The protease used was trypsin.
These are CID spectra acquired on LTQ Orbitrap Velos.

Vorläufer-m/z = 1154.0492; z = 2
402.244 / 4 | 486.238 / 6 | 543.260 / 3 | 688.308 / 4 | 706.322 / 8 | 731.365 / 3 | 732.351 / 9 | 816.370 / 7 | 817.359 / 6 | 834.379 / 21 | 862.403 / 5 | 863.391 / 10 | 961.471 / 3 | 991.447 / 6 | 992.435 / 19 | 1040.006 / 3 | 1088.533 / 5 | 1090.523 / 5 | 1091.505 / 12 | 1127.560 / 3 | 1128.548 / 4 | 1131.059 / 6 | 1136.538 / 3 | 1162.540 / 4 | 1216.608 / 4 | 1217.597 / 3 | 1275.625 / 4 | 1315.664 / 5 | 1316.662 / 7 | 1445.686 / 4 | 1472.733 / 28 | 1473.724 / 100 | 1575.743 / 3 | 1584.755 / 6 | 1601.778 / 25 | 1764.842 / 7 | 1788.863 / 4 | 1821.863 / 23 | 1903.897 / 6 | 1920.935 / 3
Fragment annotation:
  732.35 y6
  863.39 y7
  992.44 y8
  1091.51 y9
  1162.54 y10
  1275.63 y11
  1473.72 y13
  1601.78 y14
  1764.84 y15
  1821.86 y16
  1920.94 y17
  1040.01 y19++
  1088.53 y20++
  486.24 b5
  543.26 b6
  706.32 b7
  834.38 b8
  1216.61 b12
  1315.66 b13
  1575.74 b15
  1584.76 y14-NH3
  1903.90 y17-NH3
  688.31 b7-H2O
  816.37 b8-H2O
  817.36 b8-NH3
  1127.56 b11-H2O
  1128.55 b11-NH3
  1316.66 b13 13C
Candidates, best first:
#1 MPSAVGYQPTLAVEMGQ(+0.98)LQ(+0.98)ER 0.90
Modified residues: deamidation on Q17 and deamidation on Q19
Monoisotopic mass: 2306.0923 Da
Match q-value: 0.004
Measured neutral mass: 2306.084 Da
Residues the ladder does not order: S3-A4, P9-T10, G16-R21